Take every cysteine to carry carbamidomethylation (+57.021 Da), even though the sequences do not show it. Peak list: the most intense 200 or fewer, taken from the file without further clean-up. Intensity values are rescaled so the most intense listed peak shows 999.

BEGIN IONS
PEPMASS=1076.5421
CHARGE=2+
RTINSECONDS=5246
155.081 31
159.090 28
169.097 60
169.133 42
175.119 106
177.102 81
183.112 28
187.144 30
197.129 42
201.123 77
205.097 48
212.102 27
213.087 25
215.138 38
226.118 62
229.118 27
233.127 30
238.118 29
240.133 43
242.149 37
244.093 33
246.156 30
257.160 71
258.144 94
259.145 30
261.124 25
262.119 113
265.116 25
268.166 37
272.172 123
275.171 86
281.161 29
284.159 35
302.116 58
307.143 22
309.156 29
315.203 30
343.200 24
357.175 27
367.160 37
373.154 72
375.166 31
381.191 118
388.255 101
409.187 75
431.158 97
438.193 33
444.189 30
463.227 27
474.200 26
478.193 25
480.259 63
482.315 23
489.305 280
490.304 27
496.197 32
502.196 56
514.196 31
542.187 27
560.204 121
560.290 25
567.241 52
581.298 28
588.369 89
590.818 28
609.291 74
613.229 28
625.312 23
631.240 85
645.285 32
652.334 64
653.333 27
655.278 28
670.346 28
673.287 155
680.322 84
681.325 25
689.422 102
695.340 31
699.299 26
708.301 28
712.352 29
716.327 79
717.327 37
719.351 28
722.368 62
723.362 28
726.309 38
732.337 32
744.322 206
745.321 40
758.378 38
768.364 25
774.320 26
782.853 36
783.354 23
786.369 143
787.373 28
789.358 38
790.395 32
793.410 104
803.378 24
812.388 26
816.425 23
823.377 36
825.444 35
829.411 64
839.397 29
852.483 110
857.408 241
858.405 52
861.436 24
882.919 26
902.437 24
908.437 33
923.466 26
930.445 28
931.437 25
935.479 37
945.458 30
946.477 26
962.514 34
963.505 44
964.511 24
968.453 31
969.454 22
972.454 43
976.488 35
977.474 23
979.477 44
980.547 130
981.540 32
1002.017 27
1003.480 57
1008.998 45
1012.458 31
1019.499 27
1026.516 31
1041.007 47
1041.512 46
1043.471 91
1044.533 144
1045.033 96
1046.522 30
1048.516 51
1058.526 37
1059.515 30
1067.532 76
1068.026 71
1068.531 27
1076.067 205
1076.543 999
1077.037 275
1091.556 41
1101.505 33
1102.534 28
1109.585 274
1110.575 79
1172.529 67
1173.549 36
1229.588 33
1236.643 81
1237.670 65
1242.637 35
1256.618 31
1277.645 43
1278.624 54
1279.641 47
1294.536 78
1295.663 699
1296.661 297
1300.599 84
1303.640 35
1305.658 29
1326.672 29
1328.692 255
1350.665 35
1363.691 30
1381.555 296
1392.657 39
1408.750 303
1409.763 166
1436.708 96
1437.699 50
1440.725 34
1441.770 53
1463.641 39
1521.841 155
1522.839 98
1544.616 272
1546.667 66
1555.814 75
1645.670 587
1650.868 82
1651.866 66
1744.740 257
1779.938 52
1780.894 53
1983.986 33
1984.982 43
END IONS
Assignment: APGM[+15.9949]EELIWEQYTVTLQK [firm, 99%]
Error: +6.4 ppm
Bond coverage: 16 of 17
Protein: Tight junction protein 2 (TJP2, Q9UDY2)
Taxon: Homo sapiens
Observed mass: 2151.070 Da
Peak assignments:
PG internal 155.08
W immonium 159.09
b2 169.10
TV-H2O internal 183.11
TL-CO internal 187.14
TL-H2O internal 197.13
TV internal 201.12
TL internal 215.14
b3 226.12
LQ internal 242.15
y2-H2O 257.16
y2-NH3 258.14
y2-NH3 M+1 259.15
YT internal 265.12
y2 275.17
PGM[+15.9949] internal 302.12
b4-CH4SO 309.16
TLQ internal 343.20
b4 373.15
y3 388.26
PGM[+15.9949]E internal 431.16
WEQ internal 444.19
a5 474.20
y4 489.31
y4 M+1 490.30
b5 502.20
PGM[+15.9949]EE internal 560.20
b6-CH4SO 567.24
y5 588.37
b6-H2O 613.23
b6 631.24
PGM[+15.9949]EEL internal 673.29
b7-CH4SO 680.32
b7-CH4SO M+1 681.33
y6 689.42
a7 716.33
a7 M+1 717.33
b7-H2O 726.31
b7 744.32
b7 M+1 745.32
b8-CH4SO 793.41
a8 829.41
b8-H2O 839.40
y7 852.48
b8 857.41
b8 M+1 858.41
y8-H2O 962.51
y8-NH3 963.51
y8-NH3 M+1 964.51
y8 980.55
y17^2+ 1041.01
y17^2+ M+1 1041.51
b9 1043.47
p-CH4SO^2+ 1044.53
p-CH4SO^2+ M+1 1045.03
p-H2O^2+ 1067.53
p-H2O^2+ M+1 1068.03
p-H2O^2+ M+2 1068.53
y9-H2O 1091.56
y9 1109.59
b10 1172.53
y10-H2O 1277.65
y10-NH3 1278.62
y10 1295.66
y10 M+1 1296.66
b11 1300.60
y11 1408.75
y11 M+1 1409.76
b12 1463.64
y12 1521.84
y12 M+1 1522.84
b13-H2O 1546.67
y13 1650.87
y13 M+1 1651.87
y14 1779.94
y16 1983.99
y16 M+1 1984.98

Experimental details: The sample comes from Homo sapiens. Experimental condition: material: cells; extract: anti-Flag immunoprecipitation. For digestion, trypsin was used. Recorded with HCD fragmentation (instrument: Q Exactive HF).